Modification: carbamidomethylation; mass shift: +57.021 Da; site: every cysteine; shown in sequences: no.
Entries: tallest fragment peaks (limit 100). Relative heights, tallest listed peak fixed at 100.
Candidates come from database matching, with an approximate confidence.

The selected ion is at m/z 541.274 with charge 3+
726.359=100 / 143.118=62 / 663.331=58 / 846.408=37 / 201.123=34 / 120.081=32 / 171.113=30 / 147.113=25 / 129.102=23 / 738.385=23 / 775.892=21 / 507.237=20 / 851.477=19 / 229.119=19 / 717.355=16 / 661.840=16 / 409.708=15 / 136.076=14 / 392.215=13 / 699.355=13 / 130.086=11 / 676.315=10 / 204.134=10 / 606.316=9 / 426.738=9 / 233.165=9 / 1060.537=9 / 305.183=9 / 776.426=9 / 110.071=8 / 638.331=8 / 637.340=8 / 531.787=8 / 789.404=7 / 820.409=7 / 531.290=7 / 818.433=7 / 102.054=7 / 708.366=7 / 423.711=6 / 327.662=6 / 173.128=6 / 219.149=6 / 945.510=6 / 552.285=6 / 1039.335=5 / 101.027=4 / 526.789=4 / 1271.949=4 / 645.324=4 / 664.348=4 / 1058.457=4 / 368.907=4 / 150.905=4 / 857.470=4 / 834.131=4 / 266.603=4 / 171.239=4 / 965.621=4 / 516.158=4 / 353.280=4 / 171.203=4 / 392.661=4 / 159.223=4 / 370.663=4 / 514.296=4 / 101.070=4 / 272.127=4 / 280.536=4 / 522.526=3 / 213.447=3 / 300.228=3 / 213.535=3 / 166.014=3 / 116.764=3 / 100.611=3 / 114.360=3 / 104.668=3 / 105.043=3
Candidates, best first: {"AVEQRDFIGVDSTGK": "99%"}
Modifications: none
Molecular formula: C69H112N20O25
Calculated monoisotopic mass: 1620.8107 Da
Backbone bonds with an ion: 12 of 14
Protein match: Translation initiation factor eIF2B subunit gamma (EIF2B3, Q9NR50)
Protein's organism: Homo sapiens
Order taken from the database: Q4-D6
Fragment matches:
147.113 y1
204.134 y2
305.183 y3
392.215 y4
507.237 y5
606.316 y6
663.331 y7
776.426 y8
661.840 y12(2+)
726.359 y13(2+)
775.892 y14(2+)
171.113 b2
699.355 b6
846.408 b7
423.711 b7(2+)
129.102 y1-H2O
130.086 y1-NH3
645.324 y7-H2O
717.355 y13-H2O(2+)
143.118 a2
201.123 VE-CO internal
229.119 VE internal
101.070 imm. Q
102.054 imm. E
120.081 imm. F

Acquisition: In terms of species, the sample is from Homo sapiens. Proteolysis: trypsin. Method used for fragmentation: HCD.